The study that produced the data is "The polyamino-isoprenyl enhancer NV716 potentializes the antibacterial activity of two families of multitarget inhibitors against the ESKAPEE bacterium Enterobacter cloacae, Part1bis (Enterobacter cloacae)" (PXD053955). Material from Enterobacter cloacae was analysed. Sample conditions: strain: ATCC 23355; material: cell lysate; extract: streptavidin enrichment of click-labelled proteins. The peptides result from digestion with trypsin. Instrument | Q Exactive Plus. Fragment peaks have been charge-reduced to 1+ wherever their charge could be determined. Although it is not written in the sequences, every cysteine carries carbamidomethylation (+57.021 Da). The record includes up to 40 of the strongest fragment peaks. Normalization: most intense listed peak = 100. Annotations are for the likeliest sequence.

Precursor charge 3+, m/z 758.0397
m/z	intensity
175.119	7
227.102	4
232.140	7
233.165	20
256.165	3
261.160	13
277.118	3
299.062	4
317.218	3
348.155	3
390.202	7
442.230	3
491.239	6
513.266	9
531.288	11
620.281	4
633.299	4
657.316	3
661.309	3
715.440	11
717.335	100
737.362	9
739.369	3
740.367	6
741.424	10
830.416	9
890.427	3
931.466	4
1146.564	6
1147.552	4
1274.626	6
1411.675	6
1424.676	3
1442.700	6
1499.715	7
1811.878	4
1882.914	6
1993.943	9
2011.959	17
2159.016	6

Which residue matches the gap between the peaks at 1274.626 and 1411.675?
The step is 137.049; histidine (H) has residue mass 137.059 and matches it.

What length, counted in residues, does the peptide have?
The peptide is 20 residues long.

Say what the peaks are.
{"175.119": "y1", "232.140": "y2", "491.239": "y4", "620.281": "y5", "717.335": "y6", "830.416": "y7", "931.466": "y8", "1146.564": "y10", "1274.626": "y11", "1411.675": "y12", "1811.878": "y16", "1882.914": "y17", "2011.959": "y18", "2159.016": "y19", "261.160": "b2", "390.202": "b3", "661.309": "b6", "1442.700": "b13", "1993.943": "y18-H2O", "1424.676": "b13-H2O", "233.165": "a2", "227.102": "int. PE", "277.118": "int. FE", "348.155": "int. FEA"}

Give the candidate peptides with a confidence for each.
IFEAAELSHQTNTLPEVCGR
Est. probability: 99%

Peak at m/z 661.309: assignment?
Peak at m/z 661.309, assigned b6: the first 6 residues (IFEAAE), charge 1+.

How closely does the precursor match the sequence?
Calculated m/z: 758.0391; error: +0.8 ppm.